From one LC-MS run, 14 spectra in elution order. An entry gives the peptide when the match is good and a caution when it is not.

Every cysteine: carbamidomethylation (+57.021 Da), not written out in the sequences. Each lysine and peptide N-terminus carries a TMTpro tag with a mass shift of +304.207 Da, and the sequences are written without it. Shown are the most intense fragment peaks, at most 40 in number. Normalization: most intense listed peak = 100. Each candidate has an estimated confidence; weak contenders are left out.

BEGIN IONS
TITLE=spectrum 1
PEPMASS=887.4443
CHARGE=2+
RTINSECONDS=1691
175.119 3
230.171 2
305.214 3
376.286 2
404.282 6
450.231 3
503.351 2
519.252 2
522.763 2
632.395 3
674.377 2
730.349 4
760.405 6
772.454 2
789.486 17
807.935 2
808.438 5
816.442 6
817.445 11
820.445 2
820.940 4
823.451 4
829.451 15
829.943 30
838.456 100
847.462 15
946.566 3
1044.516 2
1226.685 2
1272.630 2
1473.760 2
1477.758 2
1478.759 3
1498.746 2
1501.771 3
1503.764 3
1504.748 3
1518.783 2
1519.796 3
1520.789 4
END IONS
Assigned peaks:
- precursor-H3PO4++, 838.46
- b_1, 404.28
- y_7-H3PO4, 730.35
- y_1, 175.12
- b_6, 946.57
- b_3, 632.40
- y_4, 450.23
- intact tag, 305.21
- a_1, 376.29
- b_2, 503.35
- b_9-H3PO4, 1226.69
- b_5-H2O, 772.45
- y_12-H3PO4, 1272.63
- y_10-H3PO4++, 522.76
- y_5-H3PO4, 519.25
- y_10-H3PO4, 1044.52
Call: VVESARPNS[Phospho]TSSR
Match confidence: 95%

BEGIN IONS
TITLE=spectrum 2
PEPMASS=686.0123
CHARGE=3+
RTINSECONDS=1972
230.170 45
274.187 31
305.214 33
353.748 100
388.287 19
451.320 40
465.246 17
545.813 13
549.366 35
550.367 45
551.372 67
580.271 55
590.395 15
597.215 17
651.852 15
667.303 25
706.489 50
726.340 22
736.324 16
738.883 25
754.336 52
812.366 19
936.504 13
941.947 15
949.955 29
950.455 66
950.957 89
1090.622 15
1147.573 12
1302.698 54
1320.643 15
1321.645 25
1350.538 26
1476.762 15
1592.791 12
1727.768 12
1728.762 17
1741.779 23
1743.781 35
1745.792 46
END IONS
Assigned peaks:
- y_3++, 353.75
- b_2, 580.27
- y_9, 1302.70
- b_4, 754.34
- y_3, 706.49
- y_1, 451.32
- intact tag, 305.21
- b_10, 1350.54
- b_3, 667.30
- y_11++, 738.88
- a_4, 726.34
- internal-PDS[Dehydrated]AED, 597.22
- b_1, 465.25
- b_4-H2O, 736.32
- y_2-NH3, 590.40
- y_9++, 651.85
- y_7, 1090.62
- y_11, 1476.76
- y_7++, 545.81
Call: CDSSPDS[Dehydrated]AEDVRK
Match confidence: 60%
Also possible: CDSSPDSAE[Dehydrated]DVRK - 20%; CDSSPDSAED[Dehydrated]VRK - 5%
The fragments leave the site open.

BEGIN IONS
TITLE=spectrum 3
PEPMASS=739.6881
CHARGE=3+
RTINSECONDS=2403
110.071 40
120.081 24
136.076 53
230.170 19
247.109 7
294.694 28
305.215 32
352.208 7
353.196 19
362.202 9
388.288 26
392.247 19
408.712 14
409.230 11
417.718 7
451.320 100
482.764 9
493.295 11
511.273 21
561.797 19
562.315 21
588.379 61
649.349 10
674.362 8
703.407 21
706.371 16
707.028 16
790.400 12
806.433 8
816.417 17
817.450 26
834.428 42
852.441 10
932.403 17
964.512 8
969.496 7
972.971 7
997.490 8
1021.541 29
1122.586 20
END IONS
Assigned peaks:
- y_1, 451.32
- y_2, 588.38
- Imm-Y, 136.08
- b_6-H3PO4, 834.43
- Imm-H, 110.07
- intact tag, 305.22
- y_6, 1021.54
- y_2++, 294.69
- y_4, 817.45
- Imm-F, 120.08
- b_3-H3PO4, 562.32
- y_6++, 511.27
- y_3, 703.41
- y_7, 1122.59
- b_1, 392.25
- y_7++, 561.80
- b_6, 932.40
- precursor-H3PO4+++, 707.03
- b_5-H3PO4, 706.37
- b_2, 493.30
- y_4++, 409.23
- b_4-H3PO4, 649.35
- y_5++, 482.76
- b_7-H3PO4, 997.49
- y_5, 964.51
- y_3++, 352.21
Call: STS[Phospho]SGQYTGFNDHK
Match confidence: 65%
Also possible: STSS[Phospho]GQYTGFNDHK - 30%
The fragments leave the site open.

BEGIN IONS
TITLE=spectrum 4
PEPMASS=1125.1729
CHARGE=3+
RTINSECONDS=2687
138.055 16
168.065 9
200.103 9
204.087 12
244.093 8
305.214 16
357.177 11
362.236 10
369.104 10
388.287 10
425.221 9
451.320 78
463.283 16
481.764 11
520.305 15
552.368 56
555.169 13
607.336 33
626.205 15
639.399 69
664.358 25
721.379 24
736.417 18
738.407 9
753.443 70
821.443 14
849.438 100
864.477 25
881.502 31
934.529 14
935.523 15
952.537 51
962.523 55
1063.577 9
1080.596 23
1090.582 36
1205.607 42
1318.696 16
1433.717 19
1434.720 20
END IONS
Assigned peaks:
- b_7, 849.44
- y_1, 451.32
- y_4, 753.44
- y_3, 639.40
- y_2, 552.37
- b_8, 962.52
- y_6, 952.54
- b_10, 1205.61
- b_9, 1090.58
- b_4, 607.34
- y_5, 881.50
- y_5-NH3, 864.48
- b_5, 664.36
- b_6, 721.38
- y_8, 1080.60
- b_12 isotope, 1434.72
- b_12, 1433.72
- y_4-NH3, 736.42
- b_2, 463.28
- intact tag, 305.21
- b_11, 1318.70
- b_3, 520.31
- a_7, 821.44
- y_6-H2O, 934.53
- internal-LQD, 357.18
- b_1, 362.24
- y_8-NH3, 1063.58
- internal-AQ, 200.10
- internal-QD, 244.09
Call: GTGSGGQLQDLDCSSS[Phospho]DDEGAAQNSTK
Match confidence: 35%
Also possible: GTGSGGQLQDLDCSS[Phospho]SDDEGAAQNSTK - 35%; GTGSGGQLQDLDCS[Phospho]SSDDEGAAQNSTK - 30%
The fragments leave the site open.

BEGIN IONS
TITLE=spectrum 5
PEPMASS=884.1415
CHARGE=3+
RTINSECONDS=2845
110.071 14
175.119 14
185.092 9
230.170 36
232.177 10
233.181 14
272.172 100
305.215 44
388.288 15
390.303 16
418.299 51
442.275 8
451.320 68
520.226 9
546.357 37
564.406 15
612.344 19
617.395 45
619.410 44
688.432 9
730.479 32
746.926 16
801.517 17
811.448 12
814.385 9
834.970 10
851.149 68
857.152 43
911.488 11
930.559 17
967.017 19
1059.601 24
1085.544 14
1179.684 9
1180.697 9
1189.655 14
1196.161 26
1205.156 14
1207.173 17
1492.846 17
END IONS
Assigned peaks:
- y_1, 451.32
- b_1, 418.30
- b_3, 617.40
- y_3, 619.41
- intact tag, 305.22
- b_2, 546.36
- b_4, 730.48
- b_7, 1059.60
- b_6, 930.56
- b_5, 801.52
- a_1, 390.30
- Imm-H, 110.07
- y_4-H3PO4, 688.43
- y_8-H3PO4 isotope, 1180.70
- y_8-H3PO4, 1179.68
Call: LQALAEEPSQPHTRS[Phospho]PAK with an M+2 precursor
Match confidence: 90%

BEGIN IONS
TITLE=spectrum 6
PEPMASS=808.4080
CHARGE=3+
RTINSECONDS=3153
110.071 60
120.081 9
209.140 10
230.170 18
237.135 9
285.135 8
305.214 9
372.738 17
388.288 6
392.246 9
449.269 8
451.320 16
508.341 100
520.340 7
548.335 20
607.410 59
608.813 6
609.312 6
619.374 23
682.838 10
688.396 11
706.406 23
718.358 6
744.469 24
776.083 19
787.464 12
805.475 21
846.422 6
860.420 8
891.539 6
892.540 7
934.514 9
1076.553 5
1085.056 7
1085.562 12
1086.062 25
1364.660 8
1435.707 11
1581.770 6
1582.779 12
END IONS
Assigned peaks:
- y_2, 508.34
- Imm-H, 110.07
- y_3, 607.41
- y_4, 744.47
- b_4, 619.37
- b_5, 706.41
- b_6, 805.48
- b_3, 548.34
- y_4++, 372.74
- y_1, 451.32
- b_6-H2O, 787.46
- b_5-H2O, 688.40
- internal-HV-CO, 209.14
- b_1, 392.25
- b_7, 934.51
- intact tag, 305.21
- Imm-F, 120.08
- internal-HV, 237.14
- b_2, 449.27
- internal-FH, 285.14
- a_3, 520.34
- y_5 isotope, 892.54
- y_5, 891.54
- b_14-H3PO4, 1581.77
Call: SGVASVES[Phospho]SSGEAFHVGK
Match confidence: 40%
Also possible: SGVASVESS[Phospho]SGEAFHVGK - 30%; SGVASVESSS[Phospho]GEAFHVGK - 25%
The fragments leave the site open.

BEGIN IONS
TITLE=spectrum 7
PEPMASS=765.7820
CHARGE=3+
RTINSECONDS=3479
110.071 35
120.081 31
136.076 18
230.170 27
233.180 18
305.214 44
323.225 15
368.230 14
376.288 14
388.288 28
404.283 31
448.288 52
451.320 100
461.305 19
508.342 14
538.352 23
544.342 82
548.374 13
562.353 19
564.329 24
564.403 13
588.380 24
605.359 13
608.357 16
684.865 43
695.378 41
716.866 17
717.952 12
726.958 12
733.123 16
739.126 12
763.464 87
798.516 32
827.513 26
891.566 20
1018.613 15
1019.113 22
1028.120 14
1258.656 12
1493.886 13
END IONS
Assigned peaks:
- y_1, 451.32
- y_4, 763.46
- b_3-H3PO4, 544.34
- intact tag, 305.21
- b_1, 404.28
- Imm-F, 120.08
- y_9++, 827.51
- y_2, 538.35
- internal-PTIFK, 891.57
- b_2, 461.31
- precursor-H3PO4+++, 733.12
- a_1, 376.29
- b_8-H3PO4++, 717.95
Call: VGT[Phospho]PTIFKPQSK
Match confidence: 85%
Also possible: VGTPT[Phospho]IFKPQSK - 10%
The fragments leave the site open.

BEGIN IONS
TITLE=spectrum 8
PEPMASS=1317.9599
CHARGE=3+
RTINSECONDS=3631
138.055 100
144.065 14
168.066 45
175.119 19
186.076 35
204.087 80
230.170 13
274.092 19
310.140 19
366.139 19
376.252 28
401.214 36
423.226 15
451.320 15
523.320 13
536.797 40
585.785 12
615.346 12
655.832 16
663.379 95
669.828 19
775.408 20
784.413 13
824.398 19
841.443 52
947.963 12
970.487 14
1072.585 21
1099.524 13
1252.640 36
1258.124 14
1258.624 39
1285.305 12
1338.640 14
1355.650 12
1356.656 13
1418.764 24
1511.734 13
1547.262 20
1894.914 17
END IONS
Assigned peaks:
- b_4-H3PO4, 663.38
- y_7, 841.44
- y_24++ isotope, 1258.62
- y_3, 401.21
- b_1, 376.25
- internal-PPD, 310.14
- y_1, 175.12
- b_10-H3PO4++, 669.83
- y_18, 1894.91
- internal-PPDL, 423.23
- y_24++, 1258.12
- y_8, 970.49
- b_2, 523.32
- y_9, 1099.52
- y_13, 1511.73
- y_11 isotope, 1356.66
- b_8-H3PO4++, 585.79
- y_11, 1355.65
- y_5, 615.35
- y_18++, 947.96
Call: AFAS[Phospho]PRSS[Phospho]PAPPDLPTPGSAAGVQQEEPETIPER with an M+1 precursor
Match confidence: 75%
Also possible: AFAS[Phospho]PRS[Phospho]SPAPPDLPTPGSAAGVQQEEPETIPER with an M+1 precursor - 15%
The fragments leave the site open.

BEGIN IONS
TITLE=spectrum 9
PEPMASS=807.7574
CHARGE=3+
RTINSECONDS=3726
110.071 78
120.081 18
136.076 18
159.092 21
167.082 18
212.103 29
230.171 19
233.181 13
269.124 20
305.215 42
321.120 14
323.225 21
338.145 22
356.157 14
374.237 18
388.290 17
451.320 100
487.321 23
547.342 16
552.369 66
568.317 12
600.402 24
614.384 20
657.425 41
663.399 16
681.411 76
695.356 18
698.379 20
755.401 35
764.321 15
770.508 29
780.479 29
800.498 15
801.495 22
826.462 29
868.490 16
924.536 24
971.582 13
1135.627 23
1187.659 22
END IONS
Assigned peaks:
- y_1, 451.32
- y_3, 681.41
- y_2, 552.37
- intact tag, 305.22
- b_4-H3PO4, 657.43
- b_4, 755.40
- y_4, 780.48
- b_5-H3PO4, 770.51
- internal-PN, 212.10
- b_3-H3PO4, 600.40
- y_6, 924.54
- y_8, 1135.63
- b_2-H3PO4, 487.32
- b_9-H3PO4, 1187.66
- internal-PNG, 269.12
- b_3, 698.38
- b_5, 868.49
- y_3-H2O, 663.40
- internal-PNGS, 356.16
- b_7-H3PO4, 971.58
- y_8++, 568.32
Call: S[Phospho]LLGLSNSEPNGSVETK with an M+1 precursor
Match confidence: 99%

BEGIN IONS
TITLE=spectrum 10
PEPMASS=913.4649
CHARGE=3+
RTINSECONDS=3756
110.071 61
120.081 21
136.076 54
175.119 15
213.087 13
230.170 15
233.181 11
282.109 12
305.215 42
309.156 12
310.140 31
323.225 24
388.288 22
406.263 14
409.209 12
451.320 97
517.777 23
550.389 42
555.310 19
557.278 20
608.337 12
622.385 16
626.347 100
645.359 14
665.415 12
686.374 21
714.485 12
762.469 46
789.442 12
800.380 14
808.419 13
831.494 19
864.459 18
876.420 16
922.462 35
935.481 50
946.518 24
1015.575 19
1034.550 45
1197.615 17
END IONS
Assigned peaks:
- b_3, 626.35
- y_1, 451.32
- Imm-Y, 136.08
- b_6, 935.48
- y_4, 762.47
- b_7, 1034.55
- y_2, 550.39
- intact tag, 305.22
- internal-PPD, 310.14
- y_7++, 557.28
- y_7-H3PO4, 1015.58
- b_2, 555.31
- y_5-H3PO4, 831.49
- b_8, 1197.62
- internal-PD, 213.09
- y_3, 665.42
- internal-PPDV, 409.21
- b_3-H2O, 608.34
Call: YSAPPDVYLDEAPSS[Phospho]PDVK
Match confidence: 85%
Also possible: YSAPPDVYLDEAPS[Phospho]SPDVK - 5%
The fragments leave the site open.

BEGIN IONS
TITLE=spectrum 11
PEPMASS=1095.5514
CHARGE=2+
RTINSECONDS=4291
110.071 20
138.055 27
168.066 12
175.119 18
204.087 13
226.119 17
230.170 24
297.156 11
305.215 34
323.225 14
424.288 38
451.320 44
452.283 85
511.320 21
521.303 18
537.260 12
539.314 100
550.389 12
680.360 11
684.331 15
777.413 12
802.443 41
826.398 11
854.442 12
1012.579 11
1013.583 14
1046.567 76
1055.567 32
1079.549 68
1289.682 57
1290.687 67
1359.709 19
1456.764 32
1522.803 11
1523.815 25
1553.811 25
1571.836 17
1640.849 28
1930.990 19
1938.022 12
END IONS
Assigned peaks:
- b_2, 539.31
- b_1, 452.28
- y_10, 1079.55
- y_12 isotope, 1290.69
- y_12, 1289.68
- b_5-H3PO4, 802.44
- a_1, 424.29
- intact tag, 305.22
- a_2, 511.32
- b_2-H2O, 521.30
- y_1, 175.12
- internal-PQ, 226.12
- y_6, 684.33
- b_7-H3PO4 isotope, 1013.58
- y_8, 854.44
- y_5, 537.26
- b_7-H3PO4, 1012.58
- internal-PQA, 297.16
Call: FSPPS[Phospho]PLPQAVFSTSSR with an M+1 precursor
Match confidence: 98%

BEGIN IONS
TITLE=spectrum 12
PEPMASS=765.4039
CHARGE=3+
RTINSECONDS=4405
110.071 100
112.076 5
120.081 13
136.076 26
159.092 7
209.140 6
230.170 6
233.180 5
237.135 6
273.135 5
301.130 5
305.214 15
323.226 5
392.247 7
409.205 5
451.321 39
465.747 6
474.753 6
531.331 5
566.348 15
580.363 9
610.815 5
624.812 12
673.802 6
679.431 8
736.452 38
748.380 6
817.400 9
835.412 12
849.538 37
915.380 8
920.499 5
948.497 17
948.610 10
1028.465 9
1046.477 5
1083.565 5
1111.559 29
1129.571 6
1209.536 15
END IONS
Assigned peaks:
- Imm-H, 110.07
- y_1, 451.32
- y_4, 736.45
- y_5, 849.54
- b_8-H3PO4, 1111.56
- Imm-Y, 136.08
- b_7-H3PO4, 948.50
- intact tag, 305.21
- b_8, 1209.54
- y_2, 566.35
- b_9-H3PO4++, 624.81
- b_6-H3PO4, 835.41
- y_6, 948.61
- b_7-H2O, 1028.47
- y_3, 679.43
- b_6-H2O, 915.38
- b_1, 392.25
- internal-HV, 237.14
- b_5-H3PO4, 748.38
- internal-HV-CO, 209.14
- b_9++, 673.80
- internal-YH-CO, 273.14
- internal-YH, 301.13
- b_7, 1046.48
Call: STS[Phospho]GESLYHVLGLDK
Match confidence: 55%
Also possible: ST[Phospho]SGESLYHVLGLDK - 35%; S[Phospho]TSGESLYHVLGLDK - 10%
The fragments leave the site open.

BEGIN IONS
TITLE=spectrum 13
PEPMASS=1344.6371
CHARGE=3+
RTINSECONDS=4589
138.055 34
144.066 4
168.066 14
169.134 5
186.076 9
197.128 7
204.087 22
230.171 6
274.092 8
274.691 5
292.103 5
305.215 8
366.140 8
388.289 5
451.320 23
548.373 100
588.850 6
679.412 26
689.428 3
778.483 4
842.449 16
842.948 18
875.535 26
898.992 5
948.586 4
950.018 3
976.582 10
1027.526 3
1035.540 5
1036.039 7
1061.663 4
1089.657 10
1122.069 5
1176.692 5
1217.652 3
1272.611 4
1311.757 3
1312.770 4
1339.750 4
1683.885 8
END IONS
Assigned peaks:
- y_2, 548.37
- y_3, 679.41
- y_5, 875.54
- y_1, 451.32
- b_12++ isotope, 842.95
- b_12++, 842.45
- b_6, 976.58
- b_7, 1089.66
- intact tag, 305.22
- b_12, 1683.89
- b_16++ isotope, 1036.04
- internal-PV, 197.13
- b_8++, 588.85
- internal-PV-CO, 169.13
- y_2++, 274.69
- b_16++, 1035.54
- b_13++, 898.99
- b_8, 1176.69
- y_4, 778.48
- b_9, 1339.75
- a_6, 948.59
- a_7, 1061.66
- a_9 isotope, 1312.77
- b_3, 689.43
- y_9-H3PO4, 1217.65
- a_9, 1311.76
Call: REVSSLLSYTQDLTGDGDGEDGDGS[Phospho]DTPVMPK with an M+2 precursor
Match confidence: 65%
Also possible: REVSSLLSYTQDLTGDGDGEDGDGSDT[Phospho]PVMPK with an M+2 precursor - 25%
The fragments leave the site open.

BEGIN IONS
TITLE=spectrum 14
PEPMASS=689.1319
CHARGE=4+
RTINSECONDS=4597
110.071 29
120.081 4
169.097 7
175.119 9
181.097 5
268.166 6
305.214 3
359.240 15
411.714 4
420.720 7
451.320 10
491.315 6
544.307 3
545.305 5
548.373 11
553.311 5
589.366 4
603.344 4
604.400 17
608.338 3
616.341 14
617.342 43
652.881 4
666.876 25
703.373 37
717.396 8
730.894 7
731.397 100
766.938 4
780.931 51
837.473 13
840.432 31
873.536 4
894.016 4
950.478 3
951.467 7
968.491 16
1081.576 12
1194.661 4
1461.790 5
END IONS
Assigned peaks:
- b_3, 604.40
- y_2, 548.37
- y_1, 451.32
- b_2, 491.32
- b_6, 873.54
- intact tag, 305.21
Call: SVLPTAIPAVLPAASPCSS[Phospho]PK with an M+2 precursor
Match confidence: 25%
Also possible: SVLPTAIPAVLPAAS[Phospho]PCSSPK with an M+2 precursor - 20%; SVLPTAIPAVLPAASPCS[Phospho]SPK with an M+2 precursor - 5%
The fragments leave the site open.

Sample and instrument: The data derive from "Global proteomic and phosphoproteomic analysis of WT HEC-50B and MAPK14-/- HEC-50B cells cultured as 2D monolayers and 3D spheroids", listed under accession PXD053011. The sample was obtained from Homo sapiens. Recorded for this sample: strain: HEC-50B; material: cells; time: 12 days culture; extract: phosphopeptides (Fe-NTA enrichment); mixed conditions: wild type and MAPK14 knockout, 2D monolayer and 3D spheroid; fraction: 4. enzyme=trypsin. Fragment spectra were generated by HCD and measured on Orbitrap Exploris 480.